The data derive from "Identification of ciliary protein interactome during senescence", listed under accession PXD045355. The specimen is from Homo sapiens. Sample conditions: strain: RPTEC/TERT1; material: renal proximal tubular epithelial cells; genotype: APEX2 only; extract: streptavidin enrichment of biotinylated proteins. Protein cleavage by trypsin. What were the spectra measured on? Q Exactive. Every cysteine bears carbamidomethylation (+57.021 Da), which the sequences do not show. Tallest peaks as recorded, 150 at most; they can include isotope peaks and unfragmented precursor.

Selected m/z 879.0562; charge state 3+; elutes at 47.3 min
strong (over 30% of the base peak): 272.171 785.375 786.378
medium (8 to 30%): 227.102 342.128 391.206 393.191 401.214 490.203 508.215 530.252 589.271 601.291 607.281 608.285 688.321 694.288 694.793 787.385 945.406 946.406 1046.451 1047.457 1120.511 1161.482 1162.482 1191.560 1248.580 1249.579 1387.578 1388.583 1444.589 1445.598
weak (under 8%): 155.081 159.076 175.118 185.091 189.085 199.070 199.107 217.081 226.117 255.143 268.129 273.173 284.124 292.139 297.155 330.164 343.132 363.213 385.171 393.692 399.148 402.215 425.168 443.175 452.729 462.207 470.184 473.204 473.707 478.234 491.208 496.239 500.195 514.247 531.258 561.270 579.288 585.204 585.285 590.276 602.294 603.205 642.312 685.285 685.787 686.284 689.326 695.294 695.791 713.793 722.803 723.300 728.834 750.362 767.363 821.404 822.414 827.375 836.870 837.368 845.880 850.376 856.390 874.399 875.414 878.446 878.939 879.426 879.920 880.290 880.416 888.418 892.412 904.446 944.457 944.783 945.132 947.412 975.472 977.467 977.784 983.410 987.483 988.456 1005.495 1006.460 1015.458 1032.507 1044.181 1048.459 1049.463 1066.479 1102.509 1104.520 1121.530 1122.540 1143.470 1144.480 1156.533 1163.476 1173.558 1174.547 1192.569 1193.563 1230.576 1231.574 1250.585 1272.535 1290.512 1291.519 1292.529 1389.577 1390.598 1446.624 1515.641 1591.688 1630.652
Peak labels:
y7 785.375
y7 13C 786.378
y2 272.171
b6 607.281
y8 945.406
y10 1161.482
y9 1046.451
b13 1248.580
y12++ 694.288
b6-H2O 589.271
y12 1387.578
int PED 342.128
y10 13C 1162.482
b12 1191.560
y12++ 13C 694.793
y12 13C 1388.583
y9 13C 1047.457
b6 13C 608.285
y8 13C 946.406
b13 13C 1249.579
y7 13C2 787.385
y7++ 393.191
y6 688.321
int PGHV 391.206
y13 1444.589
b5-H2O 490.203
int PE 227.102
y5 601.291
y13 13C 1445.598
b5 508.215
y3 401.214
y4 530.252
b11 1120.511
y12 13C2 1389.577
a6 579.288
b13-H2O 1230.576
int GPED 399.148
y11 1290.512
b13-H2O 13C 1231.574
b6-H2O 13C 590.276
b13 13C2 1250.585
y12++ 13C2 695.294
y8++ 473.204
y5-H2O++ 292.139
int GPE 284.124
b12 13C 1192.569
y10 13C2 1163.476
y9 13C2 1048.459
y12-H2O++ 685.285
y1 175.118
b10 1005.495
int PE-CO 199.107
y13++ 13C 723.300
b9-H2O 874.399
y2 13C 273.173
int PEDTC 603.205
y13++ 722.803
y12-H2O++ 13C 685.787
y11 13C 1291.519
y14 1515.641
b2 217.081
y8 13C2 947.412
int PSTLD 514.247
int PG 155.081
b11-H2O 1102.509
y8++ 13C 473.707
int PED 13C 343.132
b12 13C2 1193.563
y5 13C 602.294
y7++ 13C 393.692
y6 13C 689.326
b2-H2O 199.070
int PEDT 443.175
b12-H2O 1173.558
y7-H2O 767.363
int PSTLDA 585.285
b5-H2O 13C 491.208
y15 1630.652
a2 189.085
b17-H2O++ 13C 837.368
y11 13C2 1292.529
int SP 185.091
y10-H2O 1143.470
b10-H2O 987.483
b9 892.412
y10-H2O 13C 1144.480
y2-NH3 255.143
int TLD 330.164
y9 13C3 1049.463
int AGP 226.117
y3 13C 402.215
y4 13C 531.258
b15-H2O++ 728.834
b17++ 845.880
b17-H2O++ 836.870
int SA 159.076
y12-H2O++ 13C2 686.284
y13-H2O++ 713.793
int PSAE 385.171
y12++ 13C3 695.791
Putative peptide: ESPGHVPSTLDAGPEDTCPSAEEPR
Confidence in the match: high, 99%
Mods: only the fixed ones | Chemical formula: C108H167N31O44S | Precursor error: -1.4 ppm | Explained intensity: 83% | Bond coverage: 19 of 24 | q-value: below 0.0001 | Protein match: PAS domain-containing serine/threonine-protein kinase (PASK, Q96RG2) | Protein's organism: Homo sapiens | Stretches of unproven order: E1-S2, P3-H5, P7-T9